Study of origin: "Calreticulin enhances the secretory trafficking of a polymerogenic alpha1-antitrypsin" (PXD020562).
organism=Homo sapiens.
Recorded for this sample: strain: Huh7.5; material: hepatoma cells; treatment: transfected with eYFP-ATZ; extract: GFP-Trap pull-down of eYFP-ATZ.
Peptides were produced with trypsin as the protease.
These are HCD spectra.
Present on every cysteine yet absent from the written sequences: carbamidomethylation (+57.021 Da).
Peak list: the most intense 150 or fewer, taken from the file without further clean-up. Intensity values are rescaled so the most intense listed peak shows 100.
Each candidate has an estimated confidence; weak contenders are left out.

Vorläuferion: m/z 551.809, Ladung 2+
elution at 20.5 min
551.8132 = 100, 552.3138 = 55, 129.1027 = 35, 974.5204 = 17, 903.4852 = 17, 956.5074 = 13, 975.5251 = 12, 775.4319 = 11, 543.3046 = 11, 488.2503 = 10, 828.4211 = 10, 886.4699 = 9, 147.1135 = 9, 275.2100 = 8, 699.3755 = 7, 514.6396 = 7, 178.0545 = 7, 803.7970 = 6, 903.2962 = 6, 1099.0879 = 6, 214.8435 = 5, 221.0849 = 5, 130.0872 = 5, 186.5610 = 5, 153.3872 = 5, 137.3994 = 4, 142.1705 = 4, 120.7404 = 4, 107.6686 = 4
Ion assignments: {"147.1135": "y1 +K", "275.2100": "y2 +K", "775.4319": "y6", "903.4852": "y7 +Q", "974.5204": "y8 +A", "699.3755": "b6", "828.4211": "b7 +E", "956.5074": "b8 +K", "129.1027": "y1-H2O", "130.0872": "y1-NH3", "886.4699": "y7-NH3", "543.3046": "prec-NH3++", "551.8132": "prec++", "552.3138": "prec++ 13C", "975.5251": "y8 13C"}
Proposed sequence: KAQIEEEKK
Match confidence: secure, 99%
Modifications: none
Share of listed intensity explained: 80%
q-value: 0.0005
Protein: N-alpha-acetyltransferase 15, NatA auxiliary subunit (NAA15, Q9BXJ9)
Measured neutral mass: 1101.603 Da
Residues the ladder does not order: I4-E6